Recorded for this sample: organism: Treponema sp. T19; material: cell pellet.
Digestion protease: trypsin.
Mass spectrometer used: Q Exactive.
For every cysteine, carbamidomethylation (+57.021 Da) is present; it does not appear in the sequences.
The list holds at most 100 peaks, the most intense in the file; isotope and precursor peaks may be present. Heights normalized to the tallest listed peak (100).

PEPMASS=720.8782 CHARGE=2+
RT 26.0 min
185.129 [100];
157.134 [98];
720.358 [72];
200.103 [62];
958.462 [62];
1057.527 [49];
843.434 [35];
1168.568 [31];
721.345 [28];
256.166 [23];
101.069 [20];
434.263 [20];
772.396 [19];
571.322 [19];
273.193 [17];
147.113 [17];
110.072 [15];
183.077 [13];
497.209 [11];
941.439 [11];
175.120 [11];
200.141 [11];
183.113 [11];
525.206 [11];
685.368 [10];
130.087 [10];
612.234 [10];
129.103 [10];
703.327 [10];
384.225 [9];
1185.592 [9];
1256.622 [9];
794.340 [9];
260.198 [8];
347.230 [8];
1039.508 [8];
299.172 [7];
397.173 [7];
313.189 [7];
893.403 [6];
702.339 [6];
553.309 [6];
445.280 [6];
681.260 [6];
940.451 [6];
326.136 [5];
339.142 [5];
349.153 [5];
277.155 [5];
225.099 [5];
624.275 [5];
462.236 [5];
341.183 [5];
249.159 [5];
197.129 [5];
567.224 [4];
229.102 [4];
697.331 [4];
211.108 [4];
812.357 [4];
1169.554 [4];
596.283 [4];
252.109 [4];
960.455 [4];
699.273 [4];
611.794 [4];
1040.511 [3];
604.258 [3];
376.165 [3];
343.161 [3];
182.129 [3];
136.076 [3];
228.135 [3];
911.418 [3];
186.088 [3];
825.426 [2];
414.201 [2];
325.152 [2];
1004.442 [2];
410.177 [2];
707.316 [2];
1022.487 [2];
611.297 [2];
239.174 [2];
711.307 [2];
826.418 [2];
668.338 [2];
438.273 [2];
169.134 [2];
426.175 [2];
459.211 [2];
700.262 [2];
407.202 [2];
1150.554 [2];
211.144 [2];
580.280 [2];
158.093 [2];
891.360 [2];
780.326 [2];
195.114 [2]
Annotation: 110.07 = imm. H, 129.10 = y1-18, 130.09 = y1-17, 147.11 = y1, 157.13 = a2, 185.13 = b2, 200.10 = AQ internal, 200.14 = QV-28 internal, 225.10 = HS internal, 228.14 = QV internal, 252.11 = NH internal, 256.17 = b3, 260.20 = y2, 299.17 = AQV internal, 313.19 = LAQ internal, 339.14 = SNH internal, 343.16 = QVD internal, 347.23 = y3, 384.23 = b4, 410.18 = ASNH internal, 414.20 = AQVD internal, 426.18 = SNHS internal, 434.26 = y4, 553.31 = y5-18, 571.32 = y5, 668.34 = y6-17, 685.37 = y6, 772.40 = y7, 825.43 = y8-18, 843.43 = y8, 940.45 = y9-18, 941.44 = y9-17, 958.46 = y9, 1057.53 = y10, 1168.57 = y11-17, 1185.59 = y11, 1256.62 = y12
Likeliest peptide: ALAQVDASNHSSLK
Confidence: near certain, 99%
Theoretical neutral mass: 1439.7369 Da
Share of listed intensity explained: 64%
Cleavages seen: 12 of 13
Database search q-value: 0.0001
From protein: Small ribosomal subunit protein uS9 (rpsI, A0AA87NMR1)